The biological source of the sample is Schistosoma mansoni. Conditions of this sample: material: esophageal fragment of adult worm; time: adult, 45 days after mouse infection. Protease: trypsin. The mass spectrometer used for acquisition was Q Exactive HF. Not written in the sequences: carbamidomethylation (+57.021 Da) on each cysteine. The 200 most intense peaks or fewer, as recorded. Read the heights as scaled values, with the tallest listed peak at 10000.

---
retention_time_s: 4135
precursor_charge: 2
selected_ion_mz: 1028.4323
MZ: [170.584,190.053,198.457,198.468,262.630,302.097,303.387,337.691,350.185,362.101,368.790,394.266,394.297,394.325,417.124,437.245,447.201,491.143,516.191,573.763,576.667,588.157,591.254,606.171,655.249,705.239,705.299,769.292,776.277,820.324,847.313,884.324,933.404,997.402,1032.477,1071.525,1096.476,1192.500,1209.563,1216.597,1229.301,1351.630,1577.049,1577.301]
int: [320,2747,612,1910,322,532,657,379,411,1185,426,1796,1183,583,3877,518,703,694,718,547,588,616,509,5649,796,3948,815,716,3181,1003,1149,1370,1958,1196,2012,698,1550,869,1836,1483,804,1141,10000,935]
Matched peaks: 655.25 y6, 769.29 y7, 884.32 y8, 997.40 y9, 1096.48 y10, 1209.56 y11, 1351.63 y13, 190.05 b1, 362.10 b3, 491.14 b4, 606.17 b5, 705.24 b6, 776.28 b7, 847.31 b8, 447.20 y4-CH4SO, 591.25 y6-CH4SO, 705.30 y7-CH4SO, 820.32 y8-CH4SO, 933.40 y9-CH4SO, 1032.48 y10-CH4SO, 1216.60 y12-CH4SO, 588.16 b5-H2O, 302.10 GDE internal, 417.12 GDED internal
Suggested sequence: (+42.01)-M(+15.99)GDEDVAALVIDNGSGM(+15.99)CK, 99%
Monoisotopic mass: 2054.8595 Da
Backbone bonds with an ion: 12 of 18
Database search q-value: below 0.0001
From protein: Putative actin (G4VLW1)
Taxon: Schistosoma mansoni
Measured neutral mass: 2054.850 Da